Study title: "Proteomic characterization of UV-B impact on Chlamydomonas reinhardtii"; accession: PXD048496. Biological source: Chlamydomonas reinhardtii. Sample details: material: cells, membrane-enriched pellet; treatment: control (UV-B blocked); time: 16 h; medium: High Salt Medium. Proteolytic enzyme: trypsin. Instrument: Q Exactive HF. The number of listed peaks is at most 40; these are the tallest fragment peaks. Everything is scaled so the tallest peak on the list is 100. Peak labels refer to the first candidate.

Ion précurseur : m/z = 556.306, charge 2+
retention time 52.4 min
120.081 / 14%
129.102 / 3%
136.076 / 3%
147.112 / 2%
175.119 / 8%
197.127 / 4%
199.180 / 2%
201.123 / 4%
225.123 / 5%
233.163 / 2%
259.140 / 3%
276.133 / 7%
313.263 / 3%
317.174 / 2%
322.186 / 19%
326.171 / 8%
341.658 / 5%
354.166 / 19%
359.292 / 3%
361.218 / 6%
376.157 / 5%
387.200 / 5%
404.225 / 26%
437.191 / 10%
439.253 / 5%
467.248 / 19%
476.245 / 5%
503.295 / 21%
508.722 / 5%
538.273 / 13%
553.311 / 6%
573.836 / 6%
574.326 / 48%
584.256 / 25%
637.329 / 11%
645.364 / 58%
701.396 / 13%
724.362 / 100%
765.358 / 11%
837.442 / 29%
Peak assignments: 175.119 (y1 +R); 404.225 (y4 +GAT); 503.295 (y5 +V); 574.326 (y6 +A); 645.364 (y7 +A); 225.123 (b2 +[-17.0265]-QL); 354.166 (b3 +E); 467.248 (b4 +L); 259.140 (y2-NH3); 387.200 (y4-NH3); 197.127 (a2); 326.171 (a3); 439.253 (a4)
Peptide matches: {"[-17.0265]-QLELAAVGATR": "near certain"}
Elemental formula: C48H82N14O16 | Backbone bonds with an ion: 7 of 10 | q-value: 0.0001 | From protein: BAP29/BAP31 transmembrane domain-containing protein (CHLRE_01g018600v5, A0A2K3E5Z9) | Species: Chlamydomonas reinhardtii